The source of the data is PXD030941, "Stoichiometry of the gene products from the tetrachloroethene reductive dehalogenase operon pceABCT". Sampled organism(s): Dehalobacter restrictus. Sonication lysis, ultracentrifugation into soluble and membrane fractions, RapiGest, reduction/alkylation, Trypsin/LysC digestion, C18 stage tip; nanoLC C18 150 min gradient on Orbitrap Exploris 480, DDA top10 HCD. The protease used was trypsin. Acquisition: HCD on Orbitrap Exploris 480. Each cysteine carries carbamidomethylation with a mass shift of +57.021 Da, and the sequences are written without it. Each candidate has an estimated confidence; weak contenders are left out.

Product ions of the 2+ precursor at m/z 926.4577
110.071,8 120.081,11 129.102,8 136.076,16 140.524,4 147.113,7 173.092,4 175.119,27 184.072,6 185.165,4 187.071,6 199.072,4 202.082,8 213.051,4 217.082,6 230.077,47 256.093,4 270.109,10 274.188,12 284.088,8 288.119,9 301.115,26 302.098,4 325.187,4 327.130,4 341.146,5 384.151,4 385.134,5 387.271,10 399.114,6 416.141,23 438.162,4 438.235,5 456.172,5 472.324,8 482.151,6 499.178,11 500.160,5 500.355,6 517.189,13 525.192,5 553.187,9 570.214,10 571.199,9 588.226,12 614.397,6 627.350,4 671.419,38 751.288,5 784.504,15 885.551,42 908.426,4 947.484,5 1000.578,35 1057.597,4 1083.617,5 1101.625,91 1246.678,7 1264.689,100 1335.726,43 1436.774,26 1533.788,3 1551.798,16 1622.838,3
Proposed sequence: NDADTAYTDTLGNLIVR (99%)
Molecular formula: C78H126N22O30
Monoisotopic mass: 1850.9010 Da
Mass error: -0.1 ppm
Cleavages seen: 15 of 16
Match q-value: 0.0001
Peaks accounted for: 136.076 [imm. Y] | 173.092 [internal TA] | 175.119 [y1] | 187.071 [internal DA] | 199.072 [internal DT-H2O] | 202.082 [a2] | 213.051 [b2-NH3] | 217.082 [internal DT] | 230.077 [b2] | 270.109 [internal ADT-H2O] | 274.188 [y2] | 284.088 [b3-NH3] | 288.119 [internal ADT] | 301.115 [b3] | 302.098 [internal DAD] | 387.271 [y3] | 399.114 [b4-NH3] | 416.141 [b4] | 499.178 [b5-H2O] | 500.160 [b5-NH3] | 500.355 [y4] | 517.189 [b5] | 570.214 [b6-H2O] | 571.199 [b6-NH3] | 588.226 [b6] | 614.397 [y5] | 671.419 [y6] | 751.288 [b7] | 784.504 [y7] | 885.551 [y8] | 1000.578 [y9] | 1083.617 [y10-H2O] | 1101.625 [y10] | 1246.678 [y11-H2O] | 1264.689 [y11] | 1335.726 [y12] | 1436.774 [y13] | 1533.788 [y14-H2O] | 1551.798 [y14] | 1622.838 [y15]